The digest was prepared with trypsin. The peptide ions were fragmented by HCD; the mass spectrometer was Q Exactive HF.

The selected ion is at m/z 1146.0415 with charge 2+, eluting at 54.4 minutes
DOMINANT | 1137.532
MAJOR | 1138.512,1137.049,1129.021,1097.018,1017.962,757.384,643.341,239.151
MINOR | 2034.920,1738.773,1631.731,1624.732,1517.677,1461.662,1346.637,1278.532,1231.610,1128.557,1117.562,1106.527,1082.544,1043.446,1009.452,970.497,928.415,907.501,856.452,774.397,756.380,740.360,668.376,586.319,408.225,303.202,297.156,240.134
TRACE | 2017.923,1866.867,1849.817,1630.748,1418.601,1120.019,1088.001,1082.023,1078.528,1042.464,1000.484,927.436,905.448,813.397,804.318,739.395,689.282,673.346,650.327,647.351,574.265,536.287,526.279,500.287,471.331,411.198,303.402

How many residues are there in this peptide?
It has 21 residues.

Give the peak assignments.
239.151 (b2-H2O+) | 240.134 (b2-NH3+) | 297.156 (internal PAQ) | 303.202 (y3+) | 408.225 (b4-NH3+) | 411.198 (internal PAQN) | 536.287 (b5-NH3+) | 574.265 (internal PAQNY) | 586.319 (y6+) | 643.341 (y7+) | 650.327 (b6-NH3+) | 740.360 (y8-NH3+) | 757.384 (y8+) | 813.397 (b7-NH3+) | 856.452 (y9+) | 927.436 (b8-H2O+) | 928.415 (b8-NH3+) | 970.497 (y10+) | 1009.452 (y19-NH3++) | 1017.962 (y19++) | 1042.464 (b9-H2O+) | 1043.446 (b9-NH3+) | 1117.562 (y11+) | 1137.532 (precursor-NH3++) | 1231.610 (y12+) | 1346.637 (y13+) | 1418.601 (b12-NH3+) | 1461.662 (y14+) | 1517.677 (b13-NH3+) | 1624.732 (y15+) | 1738.773 (y16+) | 1849.817 (y17-NH3+) | 2034.920 (y19+)

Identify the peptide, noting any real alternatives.
  QKPAQNYDDNFNVNGPGEGVK | confident, 99%